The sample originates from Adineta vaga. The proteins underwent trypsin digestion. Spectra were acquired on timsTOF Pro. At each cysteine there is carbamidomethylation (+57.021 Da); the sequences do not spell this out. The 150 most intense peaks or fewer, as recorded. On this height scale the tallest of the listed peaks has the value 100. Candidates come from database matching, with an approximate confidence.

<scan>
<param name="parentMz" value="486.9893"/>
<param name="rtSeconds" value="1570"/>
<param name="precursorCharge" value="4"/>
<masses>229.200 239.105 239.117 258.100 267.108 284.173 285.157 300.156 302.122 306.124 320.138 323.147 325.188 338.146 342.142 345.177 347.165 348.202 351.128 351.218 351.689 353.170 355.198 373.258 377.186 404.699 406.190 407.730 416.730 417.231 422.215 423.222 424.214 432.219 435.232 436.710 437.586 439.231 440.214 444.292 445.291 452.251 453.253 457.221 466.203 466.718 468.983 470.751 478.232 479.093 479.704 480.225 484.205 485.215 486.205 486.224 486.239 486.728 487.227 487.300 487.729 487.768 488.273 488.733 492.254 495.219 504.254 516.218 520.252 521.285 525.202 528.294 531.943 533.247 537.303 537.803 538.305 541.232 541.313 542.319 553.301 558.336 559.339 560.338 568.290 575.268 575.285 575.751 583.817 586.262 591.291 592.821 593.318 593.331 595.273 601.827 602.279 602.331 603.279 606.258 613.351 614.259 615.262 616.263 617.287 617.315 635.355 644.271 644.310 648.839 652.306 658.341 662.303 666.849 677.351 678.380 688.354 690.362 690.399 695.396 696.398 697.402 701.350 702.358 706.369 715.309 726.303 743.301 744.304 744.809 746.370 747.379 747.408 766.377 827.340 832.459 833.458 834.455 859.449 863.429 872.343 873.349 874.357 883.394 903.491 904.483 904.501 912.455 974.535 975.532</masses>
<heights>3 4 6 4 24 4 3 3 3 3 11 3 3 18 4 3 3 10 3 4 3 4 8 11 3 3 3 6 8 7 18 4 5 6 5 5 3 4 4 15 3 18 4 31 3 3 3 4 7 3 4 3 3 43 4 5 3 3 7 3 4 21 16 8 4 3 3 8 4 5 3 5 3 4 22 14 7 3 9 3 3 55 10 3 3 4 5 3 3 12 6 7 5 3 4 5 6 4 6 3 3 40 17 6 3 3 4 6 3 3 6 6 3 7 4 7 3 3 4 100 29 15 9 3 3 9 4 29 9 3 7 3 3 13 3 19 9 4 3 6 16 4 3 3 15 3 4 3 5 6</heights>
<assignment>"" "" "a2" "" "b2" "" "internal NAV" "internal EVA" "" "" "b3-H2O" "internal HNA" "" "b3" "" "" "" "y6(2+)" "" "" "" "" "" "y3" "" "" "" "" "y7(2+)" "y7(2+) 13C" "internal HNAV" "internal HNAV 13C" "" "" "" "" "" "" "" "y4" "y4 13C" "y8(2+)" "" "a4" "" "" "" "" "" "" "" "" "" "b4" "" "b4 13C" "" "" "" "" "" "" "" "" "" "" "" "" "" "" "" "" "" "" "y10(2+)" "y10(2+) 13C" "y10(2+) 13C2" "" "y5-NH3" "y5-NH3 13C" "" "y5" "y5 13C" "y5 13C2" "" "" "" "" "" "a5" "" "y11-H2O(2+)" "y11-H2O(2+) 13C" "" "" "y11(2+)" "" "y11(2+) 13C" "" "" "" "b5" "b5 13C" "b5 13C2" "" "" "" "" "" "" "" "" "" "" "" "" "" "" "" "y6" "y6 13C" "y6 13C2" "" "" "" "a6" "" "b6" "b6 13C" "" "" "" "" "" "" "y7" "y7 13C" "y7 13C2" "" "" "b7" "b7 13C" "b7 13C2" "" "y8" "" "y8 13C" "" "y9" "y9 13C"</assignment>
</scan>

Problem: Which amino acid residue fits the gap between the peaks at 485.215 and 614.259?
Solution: They sit 129.044 apart, and that matches glutamate (E) (residue mass 129.043).

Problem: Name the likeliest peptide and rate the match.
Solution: {"HEAFEEEVAAHHNAVVR": "high, 99%"}

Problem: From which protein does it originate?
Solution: Spectrin alpha chain (EDS130_LOCUS7387, A0A813WB21, Adineta ricciae), residues 93 to 109 (not unique: other genes encoding it, 8).

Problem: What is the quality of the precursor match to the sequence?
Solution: Error +2.2 ppm vs. calculated m/z 486.9882.

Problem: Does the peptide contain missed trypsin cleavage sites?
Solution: No, none.